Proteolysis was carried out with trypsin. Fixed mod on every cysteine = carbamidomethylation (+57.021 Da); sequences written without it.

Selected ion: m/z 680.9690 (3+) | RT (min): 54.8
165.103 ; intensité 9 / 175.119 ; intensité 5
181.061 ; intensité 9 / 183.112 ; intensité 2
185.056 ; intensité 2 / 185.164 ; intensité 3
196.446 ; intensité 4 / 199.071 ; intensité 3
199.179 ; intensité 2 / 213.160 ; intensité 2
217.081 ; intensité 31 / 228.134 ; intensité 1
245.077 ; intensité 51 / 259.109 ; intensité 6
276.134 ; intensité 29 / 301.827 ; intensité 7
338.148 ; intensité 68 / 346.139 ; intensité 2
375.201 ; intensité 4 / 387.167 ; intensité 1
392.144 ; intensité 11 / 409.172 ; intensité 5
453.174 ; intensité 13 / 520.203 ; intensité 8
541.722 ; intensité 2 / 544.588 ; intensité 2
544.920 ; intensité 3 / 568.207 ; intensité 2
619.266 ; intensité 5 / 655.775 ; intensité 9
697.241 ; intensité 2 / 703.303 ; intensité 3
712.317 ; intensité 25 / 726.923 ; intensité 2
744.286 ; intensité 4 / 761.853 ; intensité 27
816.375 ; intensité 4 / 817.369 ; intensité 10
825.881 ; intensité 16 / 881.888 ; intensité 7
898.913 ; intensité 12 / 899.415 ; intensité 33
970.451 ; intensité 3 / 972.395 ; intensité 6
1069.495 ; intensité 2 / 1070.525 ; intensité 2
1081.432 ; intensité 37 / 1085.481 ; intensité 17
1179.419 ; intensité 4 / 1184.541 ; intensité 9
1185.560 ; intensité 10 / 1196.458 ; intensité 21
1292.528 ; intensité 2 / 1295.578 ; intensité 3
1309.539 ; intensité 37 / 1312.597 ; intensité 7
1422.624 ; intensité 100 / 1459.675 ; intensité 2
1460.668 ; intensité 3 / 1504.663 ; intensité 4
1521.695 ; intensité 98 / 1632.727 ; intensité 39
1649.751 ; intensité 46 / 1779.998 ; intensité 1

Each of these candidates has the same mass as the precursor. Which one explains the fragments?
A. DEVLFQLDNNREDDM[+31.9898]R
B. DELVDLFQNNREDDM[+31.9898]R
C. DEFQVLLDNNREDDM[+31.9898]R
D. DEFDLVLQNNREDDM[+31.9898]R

DEFQVLLDNNREDDM[+31.9898]R, choice C. The b and y ions that match come to 10 for A, 8 for B, 16 for C and 10 for D.

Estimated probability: 0.90
Peak annotations: y1 = 175.119; y2 = 338.148; y3 = 453.174; y4 = 568.207; y5 = 697.241; y8 = 1081.432; y9 = 1196.458; y10 = 1309.539; y11 = 1422.624; y12 = 1521.695; y13 = 1649.751; y14++ = 898.913; b2 = 245.077; b3 = 392.144; b4 = 520.203; b5 = 619.266; y11-NH3++ = 703.303; y12-NH3 = 1504.663; y13-NH3 = 1632.727; y13-H2O++ = 816.375; a2 = 217.081; internal VL-CO = 185.164; internal VL = 213.160; internal QV = 228.134; internal FQ = 276.134; internal FQV = 375.201